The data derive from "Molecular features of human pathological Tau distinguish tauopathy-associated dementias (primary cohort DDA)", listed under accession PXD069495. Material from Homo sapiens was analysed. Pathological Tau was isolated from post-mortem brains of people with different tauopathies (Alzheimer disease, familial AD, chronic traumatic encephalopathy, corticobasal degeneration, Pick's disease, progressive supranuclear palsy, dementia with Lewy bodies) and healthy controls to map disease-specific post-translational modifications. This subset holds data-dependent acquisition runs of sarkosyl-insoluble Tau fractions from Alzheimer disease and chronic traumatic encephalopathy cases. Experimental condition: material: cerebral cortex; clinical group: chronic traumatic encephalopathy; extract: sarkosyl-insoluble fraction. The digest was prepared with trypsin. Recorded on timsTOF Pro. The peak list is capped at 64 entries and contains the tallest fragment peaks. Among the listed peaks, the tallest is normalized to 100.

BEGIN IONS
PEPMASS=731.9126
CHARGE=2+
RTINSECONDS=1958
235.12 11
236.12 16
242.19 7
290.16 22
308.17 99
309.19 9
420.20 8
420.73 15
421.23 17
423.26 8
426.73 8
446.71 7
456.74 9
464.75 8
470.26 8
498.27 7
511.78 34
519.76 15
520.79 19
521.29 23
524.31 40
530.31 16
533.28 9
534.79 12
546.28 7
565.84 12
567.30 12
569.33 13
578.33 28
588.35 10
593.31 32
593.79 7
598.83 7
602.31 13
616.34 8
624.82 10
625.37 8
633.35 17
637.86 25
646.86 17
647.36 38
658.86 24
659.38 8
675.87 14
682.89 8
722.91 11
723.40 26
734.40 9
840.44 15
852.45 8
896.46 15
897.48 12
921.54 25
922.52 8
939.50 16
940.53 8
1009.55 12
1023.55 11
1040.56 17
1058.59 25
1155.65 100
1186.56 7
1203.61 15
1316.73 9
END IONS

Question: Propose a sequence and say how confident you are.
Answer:
#1 IGHPHGLQVTYLK, probability 99%

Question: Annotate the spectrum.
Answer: {"y(10)": 1155.65, "b(3)": 308.17, "y(4)": 524.31, "b(10)-18^2+": 511.78, "b(11)-18^2+": 593.31, "y(10)^2+": 578.33, "p-17^2+": 723.40, "y(8)": 921.54, "y(9)": 1058.59, "y(11)-18^2+": 637.86, "b(12)^2+": 658.86, "y(9)-17^2+": 521.29, "b(3)-18": 290.16, "b(10)^2+": 520.79, "y(11)^2+": 646.86, "b(10)": 1040.56, "b(9)": 939.50, "b(11)": 1203.61, "b(8)": 840.44, "b(8)^2+": 420.73, "b(11)^2+": 602.31, "y(10)-18^2+": 569.33, "int HP": 235.12, "b(10)-17": 1023.55, "p-18^2+": 722.91, "int PHGLQ": 533.28, "b(12)": 1316.73, "y(6)-17": 734.40, "y(3)": 423.26, "b(9)^2+": 470.26, "y(2)-18": 242.19}